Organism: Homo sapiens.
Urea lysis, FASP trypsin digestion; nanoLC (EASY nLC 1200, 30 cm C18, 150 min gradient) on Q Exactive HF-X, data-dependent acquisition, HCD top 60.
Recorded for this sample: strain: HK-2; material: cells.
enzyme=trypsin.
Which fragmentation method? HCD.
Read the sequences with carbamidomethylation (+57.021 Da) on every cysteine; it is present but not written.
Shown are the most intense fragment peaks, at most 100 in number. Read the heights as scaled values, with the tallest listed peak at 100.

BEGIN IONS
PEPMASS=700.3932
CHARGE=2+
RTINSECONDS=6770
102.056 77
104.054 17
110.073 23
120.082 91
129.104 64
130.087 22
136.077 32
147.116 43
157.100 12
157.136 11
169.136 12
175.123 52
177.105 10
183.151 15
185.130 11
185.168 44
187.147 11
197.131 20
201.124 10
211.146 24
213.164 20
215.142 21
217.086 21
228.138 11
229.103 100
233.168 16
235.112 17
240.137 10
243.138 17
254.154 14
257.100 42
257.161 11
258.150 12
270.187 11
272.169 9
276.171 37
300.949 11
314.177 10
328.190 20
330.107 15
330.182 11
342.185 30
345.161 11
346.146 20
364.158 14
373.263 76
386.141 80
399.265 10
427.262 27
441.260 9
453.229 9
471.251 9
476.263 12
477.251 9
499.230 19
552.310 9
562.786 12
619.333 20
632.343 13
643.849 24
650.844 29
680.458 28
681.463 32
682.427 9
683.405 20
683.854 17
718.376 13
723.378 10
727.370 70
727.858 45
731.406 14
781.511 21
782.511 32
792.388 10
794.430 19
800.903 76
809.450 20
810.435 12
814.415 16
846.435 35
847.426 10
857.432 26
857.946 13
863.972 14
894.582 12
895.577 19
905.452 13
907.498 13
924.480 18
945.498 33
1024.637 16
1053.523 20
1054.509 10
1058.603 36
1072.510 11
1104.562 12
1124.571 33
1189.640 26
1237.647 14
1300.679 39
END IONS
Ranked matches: {"IPMLVDVLQDTR": "90%"}
PTMs: none
Monoisotopic mass: 1398.7541 Da
Intensity explained: 15%
Taxon: Homo sapiens
Specificity: one end was not made by the enzyme
Order not shown by the fragments: L8-D10
Peak labels: M immonium = 104.054, y1 = 175.123, a2 = 183.151, b2 = 211.146, y2 = 276.171, b3 = 342.185, y5 = 632.343, y11++ = 643.849, y6 = 731.406, y7 = 846.435, y8 = 945.498, y9 = 1058.603, y10 = 1189.640